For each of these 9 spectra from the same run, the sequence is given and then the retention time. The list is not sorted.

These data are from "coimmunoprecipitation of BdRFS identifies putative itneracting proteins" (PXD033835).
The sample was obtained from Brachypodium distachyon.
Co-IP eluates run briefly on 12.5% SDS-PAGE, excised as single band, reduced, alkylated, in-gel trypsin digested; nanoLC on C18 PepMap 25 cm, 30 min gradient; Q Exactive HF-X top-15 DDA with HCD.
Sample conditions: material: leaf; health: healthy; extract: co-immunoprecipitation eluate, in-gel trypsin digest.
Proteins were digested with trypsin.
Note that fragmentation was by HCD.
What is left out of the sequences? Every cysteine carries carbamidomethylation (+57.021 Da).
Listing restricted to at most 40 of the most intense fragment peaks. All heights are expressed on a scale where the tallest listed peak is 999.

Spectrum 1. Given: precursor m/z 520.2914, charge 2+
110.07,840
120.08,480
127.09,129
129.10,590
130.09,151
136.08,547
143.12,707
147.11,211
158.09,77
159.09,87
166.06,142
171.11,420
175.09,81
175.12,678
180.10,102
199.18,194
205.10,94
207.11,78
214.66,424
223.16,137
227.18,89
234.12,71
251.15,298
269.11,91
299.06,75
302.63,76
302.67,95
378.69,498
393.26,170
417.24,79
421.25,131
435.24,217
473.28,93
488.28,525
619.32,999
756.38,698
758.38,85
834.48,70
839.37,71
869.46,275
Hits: {"GILHMALER": "99%"}
Peak annotations:
175.12  y1
417.24  y3
488.28  y4
619.32  y5
756.38  y6
378.69  y6 2+
869.46  y7
435.24  y7 2+
171.11  b2
421.25  b4
158.09  y1-NH3
143.12  a2
393.26  a4
199.18  internal IL-CO
223.16  internal LH-CO
227.18  internal IL
251.15  internal LH
269.11  internal HM
110.07  immonium H
Retention time: 17.1 min

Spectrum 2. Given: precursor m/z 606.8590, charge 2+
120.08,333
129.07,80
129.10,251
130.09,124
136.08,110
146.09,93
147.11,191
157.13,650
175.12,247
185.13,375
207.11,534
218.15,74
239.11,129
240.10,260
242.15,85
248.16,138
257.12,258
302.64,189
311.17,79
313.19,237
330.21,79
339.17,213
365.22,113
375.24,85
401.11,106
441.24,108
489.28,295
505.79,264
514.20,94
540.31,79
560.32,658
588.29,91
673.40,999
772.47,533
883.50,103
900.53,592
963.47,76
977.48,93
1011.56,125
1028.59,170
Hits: {"ALQQVLANSLR": "99%"}
Peak annotations:
175.12  y1
375.24  y3
489.28  y4
560.32  y5
673.40  y6
772.47  y7
900.53  y8
1028.59  y9
185.13  b2
313.19  b3
441.24  b4
540.31  b5
883.50  y8-NH3
1011.56  y9-NH3
505.79  y9-H2O 2+
157.13  a2
242.15  internal LQ
257.12  internal QQ
Retention time: 21.6 min

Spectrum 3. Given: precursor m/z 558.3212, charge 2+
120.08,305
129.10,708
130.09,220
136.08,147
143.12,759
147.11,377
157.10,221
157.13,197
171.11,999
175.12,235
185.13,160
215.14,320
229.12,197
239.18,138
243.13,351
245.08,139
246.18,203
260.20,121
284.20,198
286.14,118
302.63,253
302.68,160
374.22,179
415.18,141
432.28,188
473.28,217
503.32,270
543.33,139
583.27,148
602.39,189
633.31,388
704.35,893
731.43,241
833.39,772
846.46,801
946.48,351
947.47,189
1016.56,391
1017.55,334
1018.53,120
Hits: {"VGIDEVASVVK": "99%"}
Peak annotations:
147.11  y1
246.18  y2
432.28  y4
503.32  y5
602.39  y6
731.43  y7
846.46  y8
1016.56  y10
157.10  b2
130.09  y1-NH3
129.10  a2
286.14  internal GID
415.18  internal GIDE
Further peaks fit a co-eluting peptide: VALEACVQAR/2 at m/z 558.80, with b2 171.11, y1 175.12, b3 284.20, y3 374.22, y4 473.28, y5 633.31, y6 704.35, y7 833.39, y8 946.48
Retention time: 19.7 min

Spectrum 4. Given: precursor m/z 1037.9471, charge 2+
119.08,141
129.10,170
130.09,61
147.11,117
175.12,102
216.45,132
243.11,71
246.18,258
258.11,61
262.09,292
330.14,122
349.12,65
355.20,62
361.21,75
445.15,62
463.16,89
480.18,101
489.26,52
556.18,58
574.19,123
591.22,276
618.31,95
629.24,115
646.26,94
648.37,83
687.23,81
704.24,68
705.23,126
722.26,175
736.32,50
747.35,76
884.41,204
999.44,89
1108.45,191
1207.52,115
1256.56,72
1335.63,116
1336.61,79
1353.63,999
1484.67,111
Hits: {"TCSNQMPGSLDHEEQDVK": "99%"}
Peak annotations:
147.11  y1
246.18  y2
361.21  y3
489.26  y4
618.31  y5
747.35  y6
884.41  y7
999.44  y8
1353.63  y12
1484.67  y13
262.09  b2
349.12  b3
463.16  b4
591.22  b5
722.26  b6
129.10  y1-H2O
130.09  y1-NH3
1335.63  y12-H2O
1336.61  y12-NH3
445.15  b4-H2O
574.19  b5-NH3
704.24  b6-H2O
705.23  b6-NH3
243.11  internal NQ
258.11  internal EQ
330.14  internal SNQ
355.20  internal PGSL
Retention time: 9.8 min

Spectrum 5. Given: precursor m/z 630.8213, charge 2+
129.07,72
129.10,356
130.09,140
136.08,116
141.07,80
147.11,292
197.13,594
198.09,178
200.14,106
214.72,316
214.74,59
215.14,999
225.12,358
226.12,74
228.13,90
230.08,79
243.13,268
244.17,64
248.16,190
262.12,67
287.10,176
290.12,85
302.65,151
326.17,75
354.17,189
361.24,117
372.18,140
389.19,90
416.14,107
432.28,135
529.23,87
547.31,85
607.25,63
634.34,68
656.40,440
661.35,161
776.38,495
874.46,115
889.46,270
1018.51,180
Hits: {"ELEIDNDALTK": "99%"}
Peak annotations:
147.11  y1
248.16  y2
361.24  y3
432.28  y4
547.31  y5
661.35  y6
776.38  y7
889.46  y8
1018.51  y9
243.13  b2
372.18  b3
129.10  y1-H2O
130.09  y1-NH3
225.12  b2-H2O
354.17  b3-H2O
215.14  a2
230.08  internal DN
416.14  internal DNDA
Retention time: 16.7 min

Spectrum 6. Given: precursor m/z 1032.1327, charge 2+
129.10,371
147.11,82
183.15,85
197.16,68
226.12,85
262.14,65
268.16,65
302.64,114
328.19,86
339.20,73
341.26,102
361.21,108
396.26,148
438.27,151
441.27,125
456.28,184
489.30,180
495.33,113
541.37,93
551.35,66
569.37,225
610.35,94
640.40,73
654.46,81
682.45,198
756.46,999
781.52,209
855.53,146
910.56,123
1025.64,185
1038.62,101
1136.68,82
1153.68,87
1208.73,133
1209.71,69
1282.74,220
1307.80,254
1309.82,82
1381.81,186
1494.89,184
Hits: {"KIVDILVEQGIVPGIKVDK": "99%"}
Peak annotations:
147.11  y1
262.14  y2
361.21  y3
489.30  y4
756.46  y7
855.53  y8
1025.64  y10
1153.68  y11
1282.74  y12
1381.81  y13
1494.89  y14
341.26  b3
456.28  b4
569.37  b5
682.45  b6
781.52  b7
910.56  b8
1038.62  b9
1208.73  b11
1307.80  b12
129.10  y1-H2O
438.27  b4-H2O
551.35  b5-H2O
541.37  a5
268.16  internal PGI
328.19  internal IVD
396.26  internal PGIK
441.27  internal IVDI
495.33  internal PGIKV
610.35  internal PGIKVD
Retention time: 25.3 min

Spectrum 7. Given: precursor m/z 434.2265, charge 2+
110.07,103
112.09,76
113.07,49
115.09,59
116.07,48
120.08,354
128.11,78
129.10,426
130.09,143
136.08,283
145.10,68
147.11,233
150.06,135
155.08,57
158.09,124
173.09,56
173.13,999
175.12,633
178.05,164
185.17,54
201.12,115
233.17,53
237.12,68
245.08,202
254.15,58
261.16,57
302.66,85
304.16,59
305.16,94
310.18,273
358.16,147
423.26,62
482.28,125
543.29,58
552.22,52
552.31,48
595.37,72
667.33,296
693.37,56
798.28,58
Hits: {"TVDEIYK": "99%"}
Peak annotations:
147.11  y1
310.18  y2
423.26  y3
552.31  y4
667.33  y5
201.12  b2
129.10  y1-H2O
130.09  y1-NH3
173.13  a2
358.16  internal DEI
136.08  immonium Y
Retention time: 8.1 min

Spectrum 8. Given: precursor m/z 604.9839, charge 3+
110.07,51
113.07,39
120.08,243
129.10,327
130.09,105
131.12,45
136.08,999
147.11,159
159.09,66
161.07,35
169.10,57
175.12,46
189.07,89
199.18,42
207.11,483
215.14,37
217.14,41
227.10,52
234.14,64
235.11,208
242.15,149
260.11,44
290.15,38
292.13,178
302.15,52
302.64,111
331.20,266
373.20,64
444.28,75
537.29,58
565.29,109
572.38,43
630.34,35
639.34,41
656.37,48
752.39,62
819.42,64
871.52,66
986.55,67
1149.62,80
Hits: {"YAGMLQYDGELKLPSK": "90%"}
Peak annotations:
147.11  y1
234.14  y2
331.20  y3
444.28  y4
572.38  y5
871.52  y8
986.55  y9
1149.62  y10
639.34  y11 2+
235.11  b2
292.13  b3
129.10  y1-H2O
130.09  y1-NH3
630.34  y11-H2O 2+
207.11  a2
161.07  internal GM-CO
189.07  internal GM
242.15  internal LQ
260.11  internal AGM
302.15  internal GML
136.08  immonium Y
Retention time: 22.0 min

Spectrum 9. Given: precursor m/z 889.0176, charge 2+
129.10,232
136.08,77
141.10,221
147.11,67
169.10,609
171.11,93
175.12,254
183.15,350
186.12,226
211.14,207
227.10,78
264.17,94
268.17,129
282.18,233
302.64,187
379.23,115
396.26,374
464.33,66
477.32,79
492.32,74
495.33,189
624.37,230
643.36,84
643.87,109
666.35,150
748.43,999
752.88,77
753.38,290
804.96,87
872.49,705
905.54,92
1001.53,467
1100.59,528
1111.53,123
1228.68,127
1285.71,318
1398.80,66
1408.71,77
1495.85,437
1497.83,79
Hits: {"APIPIGKVEPATSIVER": "99%"}
Peak annotations:
175.12  y1
872.49  y8
1001.53  y9
1100.59  y10
1228.68  y11
1285.71  y12
643.36  y12 2+
1398.80  y13
1495.85  y14
748.43  y14 2+
804.96  y15 2+
169.10  b2
282.18  b3
379.23  b4
492.32  b5
905.54  b9
264.17  b3-H2O
141.10  a2
464.33  a5
171.11  internal IG
183.15  internal PI-CO
186.12  internal GK
211.14  internal PI
227.10  internal EP
268.17  internal PIG
396.26  internal PIGK
495.33  internal PIGKV
624.37  internal PIGKVE
Retention time: 19.8 min